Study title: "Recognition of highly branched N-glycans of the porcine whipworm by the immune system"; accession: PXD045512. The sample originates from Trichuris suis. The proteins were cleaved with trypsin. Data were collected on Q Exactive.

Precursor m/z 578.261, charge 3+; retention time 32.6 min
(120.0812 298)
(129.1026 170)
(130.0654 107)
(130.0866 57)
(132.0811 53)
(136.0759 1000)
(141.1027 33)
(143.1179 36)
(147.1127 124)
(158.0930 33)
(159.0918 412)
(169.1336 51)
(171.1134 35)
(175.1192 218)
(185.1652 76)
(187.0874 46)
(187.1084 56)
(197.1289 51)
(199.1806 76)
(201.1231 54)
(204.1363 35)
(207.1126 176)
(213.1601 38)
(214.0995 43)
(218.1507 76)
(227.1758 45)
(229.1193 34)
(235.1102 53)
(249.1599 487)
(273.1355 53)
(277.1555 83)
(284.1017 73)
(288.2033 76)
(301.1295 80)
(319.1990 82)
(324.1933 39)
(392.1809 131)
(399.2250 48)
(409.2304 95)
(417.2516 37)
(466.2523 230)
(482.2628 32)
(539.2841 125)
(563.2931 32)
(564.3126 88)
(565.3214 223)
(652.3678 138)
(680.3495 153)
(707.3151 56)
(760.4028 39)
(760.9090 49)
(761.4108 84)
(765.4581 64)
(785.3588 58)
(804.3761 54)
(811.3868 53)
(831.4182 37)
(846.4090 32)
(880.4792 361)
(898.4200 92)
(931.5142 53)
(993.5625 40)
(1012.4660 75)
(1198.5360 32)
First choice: YAWNWNSMDVGPHR
Reliability: 99%
Mods: none
Monoisotopic mass: 1731.7576 Da
Cleavages seen: 11 of 13
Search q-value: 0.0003
Taxon: Trichuris suis
Residues the ladder does not order: W3-N4, P12-H13
Labelled peaks: [(136.0759, "immonium Y"), (159.0918, "immonium W"), (466.2523, "y4"), (565.3214, "y5"), (175.1192, "y1"), (207.1126, "a2"), (680.3495, "y6"), (409.2304, "y3"), (898.4200, "y8"), (301.1295, "internal WN"), (1012.4660, "y9"), (785.3588, "y13^2+"), (235.1102, "b2"), (273.1355, "internal WN-CO"), (811.3868, "y7"), (158.0930, "y1-NH3"), (1198.5360, "y10")]